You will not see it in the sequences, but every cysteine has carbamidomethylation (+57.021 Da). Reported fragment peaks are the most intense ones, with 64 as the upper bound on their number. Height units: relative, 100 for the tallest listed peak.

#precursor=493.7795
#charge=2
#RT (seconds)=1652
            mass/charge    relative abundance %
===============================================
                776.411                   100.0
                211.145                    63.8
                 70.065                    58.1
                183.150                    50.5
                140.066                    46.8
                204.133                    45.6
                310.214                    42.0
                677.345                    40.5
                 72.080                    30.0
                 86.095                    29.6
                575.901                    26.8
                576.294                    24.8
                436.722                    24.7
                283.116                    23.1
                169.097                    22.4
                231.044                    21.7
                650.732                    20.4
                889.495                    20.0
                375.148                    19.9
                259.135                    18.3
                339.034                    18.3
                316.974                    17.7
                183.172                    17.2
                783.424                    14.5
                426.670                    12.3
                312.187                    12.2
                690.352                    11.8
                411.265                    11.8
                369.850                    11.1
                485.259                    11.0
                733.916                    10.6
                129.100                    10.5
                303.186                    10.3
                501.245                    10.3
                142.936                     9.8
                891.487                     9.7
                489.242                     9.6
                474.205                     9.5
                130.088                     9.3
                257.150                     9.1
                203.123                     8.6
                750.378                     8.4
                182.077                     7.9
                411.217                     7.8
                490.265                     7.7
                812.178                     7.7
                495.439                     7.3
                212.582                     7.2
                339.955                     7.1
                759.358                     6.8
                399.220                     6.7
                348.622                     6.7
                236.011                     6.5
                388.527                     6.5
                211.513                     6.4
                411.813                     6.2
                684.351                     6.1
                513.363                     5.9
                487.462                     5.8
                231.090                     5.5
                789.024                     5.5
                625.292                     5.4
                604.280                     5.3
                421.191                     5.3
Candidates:
#1 PLVTSGEVGK: 0.99
Precursor error: +0.0 ppm; Intensity explained: 51%; Backbone bonds with an ion: 6 of 9
Matched peaks:
y(2) +GK	204.133
y(6)	576.294
y(7) +T	677.345
y(8) +V	776.411
y(9) +L	889.495
b(2) +PL	211.145
b(3) +V	310.214
b(4) +T	411.265
b(7) +SGE	684.351
b(8) +V	783.424
y(1)-NH3	130.088
a(2)	183.150
parent-NH3++	485.259
internal-TSGE	375.148
imm P	70.065
imm V	72.080
imm L/I	86.095

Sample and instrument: Material from Morus alba was analysed. Experimental condition: material: suspension culture cells; extract: total protein, phenol extraction, tryptic digest. Enzyme used for proteolysis: trypsin. Mass spectrometer 6550 iFunnel Q-TOF LC/MS, fragmentation CID.